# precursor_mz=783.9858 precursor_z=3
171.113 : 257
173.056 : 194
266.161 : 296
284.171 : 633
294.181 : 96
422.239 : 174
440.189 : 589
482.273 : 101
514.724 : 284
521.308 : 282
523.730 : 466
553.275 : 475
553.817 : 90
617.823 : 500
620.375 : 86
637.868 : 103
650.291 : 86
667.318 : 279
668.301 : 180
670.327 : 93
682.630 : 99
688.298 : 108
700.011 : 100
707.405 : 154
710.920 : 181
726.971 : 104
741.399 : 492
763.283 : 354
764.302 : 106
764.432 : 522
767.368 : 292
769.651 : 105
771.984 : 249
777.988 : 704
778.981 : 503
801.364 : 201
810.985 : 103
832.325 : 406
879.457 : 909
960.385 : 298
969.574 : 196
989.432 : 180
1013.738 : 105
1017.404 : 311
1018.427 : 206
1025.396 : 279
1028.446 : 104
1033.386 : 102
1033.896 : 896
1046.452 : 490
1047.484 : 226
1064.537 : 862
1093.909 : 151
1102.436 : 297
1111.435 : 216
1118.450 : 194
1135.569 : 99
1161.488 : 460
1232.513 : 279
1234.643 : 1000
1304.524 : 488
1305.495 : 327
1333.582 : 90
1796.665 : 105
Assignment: (carb)-EDDRSWQGTADGGMMDRDHK [0.90]
PTMs: carbamylation on the N-terminus
Chemical formula: C92H140N32O37S2
Calculated monoisotopic mass: 2348.9499 Da
From protein: Scaffold attachment factor B1 (SAFB, Q15424)
Location: 828-847
Labelled peaks: 1033.90 -> b18++ | 777.99 -> parent-H2O+++ | 284.17 -> y2 | 1046.45 -> y9 | 1304.52 -> b11 | 523.73 -> y9++ | 1161.49 -> y10 | 832.33 -> b6 | 1017.40 -> b8 | 960.39 -> b7 | 1102.44 -> b19++ | 266.16 -> y2-H2O | 514.72 -> y9-H2O++ | 1232.51 -> y11 | 1025.40 -> b18-NH3++ | 801.36 -> y6 | 173.06 -> b1 | 1118.45 -> b9 | 989.43 -> y8 | 1093.91 -> b19-NH3++ | 688.30 -> y18+++ | 1028.45 -> y9-H2O | 670.33 -> y5 | 1333.58 -> y12

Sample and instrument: Sample source (organism): Homo sapiens. Sample conditions: strain: U2OS; treatment: hydroxyurea; time: 24 h; extract: His10-SUMO-2 conjugate purification (denaturing). Proteolysis was carried out with trypsin. Acquired with HCD fragmentation.